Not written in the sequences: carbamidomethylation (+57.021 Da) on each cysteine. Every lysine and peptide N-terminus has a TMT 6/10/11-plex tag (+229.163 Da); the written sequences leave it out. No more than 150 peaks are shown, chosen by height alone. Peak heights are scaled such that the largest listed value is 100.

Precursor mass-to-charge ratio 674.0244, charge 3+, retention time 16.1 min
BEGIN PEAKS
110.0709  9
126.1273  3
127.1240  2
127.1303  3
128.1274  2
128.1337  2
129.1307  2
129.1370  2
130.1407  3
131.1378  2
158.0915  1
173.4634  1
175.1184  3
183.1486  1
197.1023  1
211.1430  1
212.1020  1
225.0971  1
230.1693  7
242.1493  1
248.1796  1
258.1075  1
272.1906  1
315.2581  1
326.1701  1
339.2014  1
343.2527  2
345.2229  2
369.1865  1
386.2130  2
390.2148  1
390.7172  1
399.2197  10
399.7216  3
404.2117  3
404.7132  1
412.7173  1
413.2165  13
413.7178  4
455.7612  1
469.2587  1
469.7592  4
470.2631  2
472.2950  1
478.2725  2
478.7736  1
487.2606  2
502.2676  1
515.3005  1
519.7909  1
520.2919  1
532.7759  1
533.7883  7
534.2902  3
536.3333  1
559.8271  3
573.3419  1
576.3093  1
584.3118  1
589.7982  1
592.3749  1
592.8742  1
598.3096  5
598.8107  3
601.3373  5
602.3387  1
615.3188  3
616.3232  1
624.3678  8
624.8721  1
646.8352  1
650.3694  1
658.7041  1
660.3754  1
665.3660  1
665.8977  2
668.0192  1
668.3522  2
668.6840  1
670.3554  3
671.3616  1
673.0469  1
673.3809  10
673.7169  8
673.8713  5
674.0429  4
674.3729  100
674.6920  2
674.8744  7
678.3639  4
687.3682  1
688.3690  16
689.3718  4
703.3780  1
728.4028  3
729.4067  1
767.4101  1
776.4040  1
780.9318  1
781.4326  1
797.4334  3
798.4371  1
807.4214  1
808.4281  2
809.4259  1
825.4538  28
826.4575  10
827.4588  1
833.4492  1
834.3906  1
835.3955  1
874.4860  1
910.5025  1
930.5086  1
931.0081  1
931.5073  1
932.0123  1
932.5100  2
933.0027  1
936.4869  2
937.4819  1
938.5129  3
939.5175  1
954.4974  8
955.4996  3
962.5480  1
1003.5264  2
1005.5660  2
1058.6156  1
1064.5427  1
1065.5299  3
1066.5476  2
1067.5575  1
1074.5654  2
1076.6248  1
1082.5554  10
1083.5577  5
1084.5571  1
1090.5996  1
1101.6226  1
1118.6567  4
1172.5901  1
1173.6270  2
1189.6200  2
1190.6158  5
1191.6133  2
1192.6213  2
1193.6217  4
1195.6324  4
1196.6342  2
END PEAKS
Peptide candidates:
1. LEESHLQEPLQTPNR, probability 99%
Modified residues: only the fixed ones; Elemental formula: C84[13C]4H143N24[15N]O29; Calculated monoisotopic mass: 2019.0588 Da; Error: -3.7 ppm; Intensity explained: 48%; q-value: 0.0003; From protein: Uncharacterized protein (CTHT_0011520, G0S0W9)
Fragment assignments: H immonium 110.0709 | reporter 126.1273 | reporter 127.1240 | reporter 127.1303 | reporter 128.1274 | reporter 128.1337 | reporter 129.1307 | reporter 129.1370 | reporter 130.1407 | reporter 131.1378 | y1-NH3 158.0915 | y1 175.1184 | internal-PL-CO 183.1486 | internal-SH-CO 197.1023 | internal-PL 211.1430 | internal-PN 212.1020 | internal-SH 225.0971 | tag ion 230.1693 | internal-LQ 242.1493 | internal-QE 258.1075 | a1 315.2581 | internal-PLQ 339.2014 | b1 343.2527 | y3-NH3 369.1865 | y3 386.2130 | b5-H2O++ 404.2117 | b5-H2O++ isotope 404.7132 | b5++ 413.2165 | b5++ isotope 413.7178 | b6++ 469.7592 | b6++ isotope 470.2631 | b2 472.2950 | y4 487.2606 | y9-H2O++ 532.7759 | b7++ 533.7883 | b7++ isotope 534.2902 | a3 573.3419 | b8-NH3++ 589.7982 | b8++ 598.3096 | b8++ isotope 598.8107 | b3 601.3373 | b3 isotope 602.3387 | y5 615.3188 | y5 isotope 616.3232 | b9++ 646.8352 | a4 660.3754 | precursor-H2O+++ 668.0192 | precursor-NH3+++ 668.3522 | precursor-NH3+++ isotope 668.6840 | b4-H2O 670.3554 | b4-H2O isotope 671.3616 | b4 688.3690 | b4 isotope 689.3718 | b10++ 703.3780 | y6 728.4028 | y6 isotope 729.4067 | b11++ 767.4101 | b5-H2O 807.4214 | y7-NH3 808.4281 | y7-NH3 isotope 809.4259 | y7 825.4538 | y7 isotope 826.4575 | y7 2nd isotope 827.4588 | y8-H2O 936.4869 | y8-H2O isotope 937.4819 | b6 938.5129 | b6 isotope 939.5175 | y8 954.4974 | y8 isotope 955.4996 | y9-H2O 1064.5427 | y9-NH3 1065.5299 | y9 1082.5554 | y9 isotope 1083.5577 | y9 2nd isotope 1084.5571

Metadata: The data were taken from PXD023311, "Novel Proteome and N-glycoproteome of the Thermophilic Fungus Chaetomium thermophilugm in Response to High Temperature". Species sampled: Thermochaetoides thermophila. Recorded for this sample: strain: CGMCC 3.17990; material: mycelium; medium: CCM medium; time: 3 days growth; temperature: 30, 50 and 55 °C mixed in one TMT set; fraction: 8. Digestion protease: trypsin. Data were collected with HCD fragmentation on Q Exactive Plus.